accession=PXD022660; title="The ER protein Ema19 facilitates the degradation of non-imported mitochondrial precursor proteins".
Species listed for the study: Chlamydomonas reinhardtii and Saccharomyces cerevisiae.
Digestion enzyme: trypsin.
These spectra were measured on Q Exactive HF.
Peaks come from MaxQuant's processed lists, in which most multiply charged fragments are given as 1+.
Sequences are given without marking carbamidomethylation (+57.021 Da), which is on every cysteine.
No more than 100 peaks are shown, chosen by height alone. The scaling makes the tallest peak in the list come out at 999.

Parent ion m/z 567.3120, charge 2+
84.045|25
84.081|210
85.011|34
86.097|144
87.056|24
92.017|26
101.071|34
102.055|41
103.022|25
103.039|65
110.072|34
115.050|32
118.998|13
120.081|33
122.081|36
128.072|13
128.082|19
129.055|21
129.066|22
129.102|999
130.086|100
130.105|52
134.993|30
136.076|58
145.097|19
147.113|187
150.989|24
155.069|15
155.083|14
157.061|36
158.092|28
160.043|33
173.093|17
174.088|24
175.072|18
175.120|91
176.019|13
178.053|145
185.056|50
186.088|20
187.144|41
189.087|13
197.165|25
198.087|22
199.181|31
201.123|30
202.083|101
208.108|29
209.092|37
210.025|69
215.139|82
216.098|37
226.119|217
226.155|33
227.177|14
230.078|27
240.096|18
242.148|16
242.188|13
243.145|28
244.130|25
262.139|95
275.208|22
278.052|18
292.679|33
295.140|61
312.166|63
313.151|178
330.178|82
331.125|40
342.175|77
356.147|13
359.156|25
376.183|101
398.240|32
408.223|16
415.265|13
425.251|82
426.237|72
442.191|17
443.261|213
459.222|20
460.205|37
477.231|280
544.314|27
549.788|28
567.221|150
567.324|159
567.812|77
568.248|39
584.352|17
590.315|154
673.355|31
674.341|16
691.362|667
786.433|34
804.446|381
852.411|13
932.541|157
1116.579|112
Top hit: SNKITITNDK, probability 99%
Mods: none | Error: +0.6 ppm | Matched intensity: 67% | Bonds covered: 8 of 9 | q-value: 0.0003 | Measured neutral mass: 1132.609 Da
Peak identities:
- 84.081: Imm-K-NH3
- 86.097: Imm-L/I
- 87.056: Imm-N
- 129.102: y1-H2O+
- 130.086: y1-NH3+
- 130.105: y1-H2O+ isotope
- 147.113: y1+
- 174.088: a2+
- 185.056: b2-NH3+
- 187.144: int. IT-CO
- 198.087: int. TN-H2O
- 202.083: b2+
- 215.139: int. IT
- 216.098: int. TN
- 230.078: int. ND
- 242.188: int. KI
- 243.145: int. NK
- 244.130: y2-H2O+
- 262.139: y2+
- 312.166: b3-H2O+
- 313.151: b3-NH3+
- 330.178: b3+
- 331.125: int. TND
- 359.156: y3-NH3+
- 376.183: y3+
- 415.265: a4+
- 425.251: b4-H2O+
- 426.237: b4-NH3+
- 443.261: b4+
- 459.222: y4-H2O+
- 460.205: y4-NH3+
- 477.231: y4+
- 544.314: b5+
- 590.315: y5+
- 673.355: y6-H2O+
- 674.341: y6-NH3+
- 691.362: y6+
- 786.433: y7-H2O+
- 804.446: y7+
- 932.541: y8+